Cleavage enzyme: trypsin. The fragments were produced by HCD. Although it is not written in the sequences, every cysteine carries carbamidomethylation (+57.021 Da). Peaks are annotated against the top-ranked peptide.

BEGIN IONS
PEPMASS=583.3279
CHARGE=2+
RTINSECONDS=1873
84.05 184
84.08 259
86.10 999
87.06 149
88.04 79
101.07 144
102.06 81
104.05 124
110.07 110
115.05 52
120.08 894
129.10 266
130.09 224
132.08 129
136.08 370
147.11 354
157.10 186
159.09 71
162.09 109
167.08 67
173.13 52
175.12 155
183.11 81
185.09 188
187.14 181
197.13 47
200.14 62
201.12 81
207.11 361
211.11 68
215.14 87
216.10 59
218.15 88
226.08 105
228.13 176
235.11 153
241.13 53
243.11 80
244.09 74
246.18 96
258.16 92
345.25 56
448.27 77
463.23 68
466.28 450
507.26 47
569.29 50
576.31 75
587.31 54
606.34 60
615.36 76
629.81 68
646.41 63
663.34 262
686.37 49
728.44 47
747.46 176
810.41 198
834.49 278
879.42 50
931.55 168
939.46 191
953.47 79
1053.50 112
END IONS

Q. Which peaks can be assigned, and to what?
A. y(1)+ +K 147.11, y(2)+ +V 246.18, y(3)+ +V 345.25, y(6)+ +STI 646.41, y(7)+ +T 747.46, y(8)+ +S 834.49, y(9)+ +P 931.55, y(9)++ 466.28, b(2)+ +FS 235.11, y(1)-H2O+ 129.10, y(1)-NH3+ 130.09, a(2)+ 207.11, internal SP-CO 157.10, internal SP-H2O 167.08, internal SP 185.09, internal TI-CO 187.14, internal TI-H2O 197.13, internal TI 215.14, internal PSTSTI 587.31, imm(K-NH3) 84.08, imm(L/I) 86.10, imm(F) 120.08

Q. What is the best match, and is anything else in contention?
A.
- FSPSTSTIVVK (99%)

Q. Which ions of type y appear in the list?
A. y1, y2, y3, y6, y7, y8 and y9.

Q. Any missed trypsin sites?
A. No missed sites.

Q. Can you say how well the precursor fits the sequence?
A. Calculation gives m/z 583.3268, hence an error of +1.9 ppm.

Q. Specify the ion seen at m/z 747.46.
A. The identity of the m/z 747.46 peak is y(7)+: the last 7 residues (TSTIVVK), charge 1+.